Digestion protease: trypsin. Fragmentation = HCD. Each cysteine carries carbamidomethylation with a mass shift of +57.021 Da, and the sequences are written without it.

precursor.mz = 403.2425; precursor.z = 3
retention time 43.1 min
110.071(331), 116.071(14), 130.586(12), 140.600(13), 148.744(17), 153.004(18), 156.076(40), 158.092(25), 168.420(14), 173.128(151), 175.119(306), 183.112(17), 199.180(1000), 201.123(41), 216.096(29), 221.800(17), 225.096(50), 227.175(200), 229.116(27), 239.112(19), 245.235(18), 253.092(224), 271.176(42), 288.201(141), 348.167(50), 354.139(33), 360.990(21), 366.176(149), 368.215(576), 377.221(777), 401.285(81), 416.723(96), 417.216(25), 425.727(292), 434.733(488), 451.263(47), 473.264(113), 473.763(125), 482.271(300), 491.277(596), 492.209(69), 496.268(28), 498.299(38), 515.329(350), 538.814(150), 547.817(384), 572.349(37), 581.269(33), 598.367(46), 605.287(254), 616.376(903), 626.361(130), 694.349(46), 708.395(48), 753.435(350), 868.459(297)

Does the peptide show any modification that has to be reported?
Yes, the peptide is modified: deamidation on N4.

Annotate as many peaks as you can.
{"175.119": "y1 +R", "288.201": "y2 +L", "401.285": "y3 +I", "515.329": "y4 +N", "616.376": "y5 +T", "753.435": "y6 +H", "377.221": "y6^2", "868.459": "y7 +N[+0.9840]", "434.733": "y7^2", "491.277": "y8^2 +L", "547.817": "y9^2 +L", "227.175": "b2 +LL", "158.092": "y1-NH3", "271.176": "y2-NH3", "498.299": "y4-NH3", "598.367": "y5-H2O", "368.215": "y6-H2O^2", "425.727": "y7-H2O^2", "482.271": "y8-H2O^2", "538.814": "y9-H2O^2", "199.180": "a2", "201.123": "int. LN[+0.9840]-CO", "216.096": "int. TN", "225.096": "int. N[+0.9840]H-CO", "229.116": "int. LN[+0.9840]", "239.112": "int. HT", "253.092": "int. N[+0.9840]H", "354.139": "int. N[+0.9840]HT", "366.176": "int. LN[+0.9840]H", "110.071": "imm H"}

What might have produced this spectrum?
1. LLLN[+0.9840]HTNILR - almost certain